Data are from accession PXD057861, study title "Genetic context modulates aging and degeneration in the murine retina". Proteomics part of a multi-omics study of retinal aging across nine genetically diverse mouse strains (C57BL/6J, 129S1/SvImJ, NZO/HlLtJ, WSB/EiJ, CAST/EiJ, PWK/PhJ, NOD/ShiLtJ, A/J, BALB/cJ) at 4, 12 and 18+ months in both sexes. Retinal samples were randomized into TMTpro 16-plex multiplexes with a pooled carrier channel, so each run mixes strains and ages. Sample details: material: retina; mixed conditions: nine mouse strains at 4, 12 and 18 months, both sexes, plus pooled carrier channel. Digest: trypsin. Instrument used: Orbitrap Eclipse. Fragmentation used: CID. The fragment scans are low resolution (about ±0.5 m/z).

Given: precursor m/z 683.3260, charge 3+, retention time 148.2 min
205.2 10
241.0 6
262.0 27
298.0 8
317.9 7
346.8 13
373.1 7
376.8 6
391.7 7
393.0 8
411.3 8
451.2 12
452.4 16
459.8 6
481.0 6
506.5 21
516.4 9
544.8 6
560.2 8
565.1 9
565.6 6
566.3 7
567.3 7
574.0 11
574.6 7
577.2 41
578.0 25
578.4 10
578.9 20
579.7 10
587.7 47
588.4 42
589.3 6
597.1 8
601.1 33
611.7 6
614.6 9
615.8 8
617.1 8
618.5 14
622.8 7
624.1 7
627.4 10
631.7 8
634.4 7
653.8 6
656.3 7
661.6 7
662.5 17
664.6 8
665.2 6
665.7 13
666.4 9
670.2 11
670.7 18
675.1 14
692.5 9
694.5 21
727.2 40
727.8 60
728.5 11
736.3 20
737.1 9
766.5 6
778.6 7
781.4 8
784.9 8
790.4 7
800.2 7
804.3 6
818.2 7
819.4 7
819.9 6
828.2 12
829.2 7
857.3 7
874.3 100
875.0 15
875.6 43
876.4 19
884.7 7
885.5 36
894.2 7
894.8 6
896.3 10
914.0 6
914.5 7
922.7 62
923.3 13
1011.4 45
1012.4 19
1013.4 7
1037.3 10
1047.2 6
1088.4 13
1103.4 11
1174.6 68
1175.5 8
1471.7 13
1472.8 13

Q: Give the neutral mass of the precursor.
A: 2046.956 Da, the result of (m/z minus 1.00728) times 3.

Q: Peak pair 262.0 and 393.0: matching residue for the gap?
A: The residue matching the gap of 131.0 is methionine (M), residue mass 131.0.

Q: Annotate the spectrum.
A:
| m/z | ion |
|---|---|
| 205.2 | y1 |
| 262.0 | y2 |
| 393.0 | y3 |
| 577.2 | y5 |
| 874.3 | y8 |
| 1037.3 | y9 |
| 452.4 | b1 |
| 694.5 | b3 |
| 781.4 | b4 |
| 896.3 | b5 |
| 1011.4 | b6 |
| 1174.6 | b7 |
| 587.7 | b7^2+ |
| 1471.7 | b10 |
| 736.3 | b10^2+ |
| 784.9 | b11^2+ |
| 922.7 | b14^2+ |
| 627.4 | b8-H2O^2+ |
| 670.7 | b9-H2O^2+ |
| 727.2 | b10-H2O^2+ |
| 819.4 | b12-H2O^2+ |
| 666.4 | a3 |
| 1012.4 | b6 isotope |
| 1175.5 | b7 isotope |
| 1472.8 | b10 isotope |

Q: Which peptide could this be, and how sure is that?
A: {"(+304.21)-FELSDDYPSLPSMGW": 0.99}

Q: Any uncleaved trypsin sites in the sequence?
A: Count: 0.

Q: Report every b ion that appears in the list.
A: b1, b3, b4, b5, b6, b7, b10, b11 and b14.

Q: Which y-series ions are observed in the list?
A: y1, y2, y3, y5, y8 and y9.

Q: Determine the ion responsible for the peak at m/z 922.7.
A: The identity of the m/z 922.7 peak is b14^2+: the first 14 residues (FELSDDYPSLPSMG), charge 2+.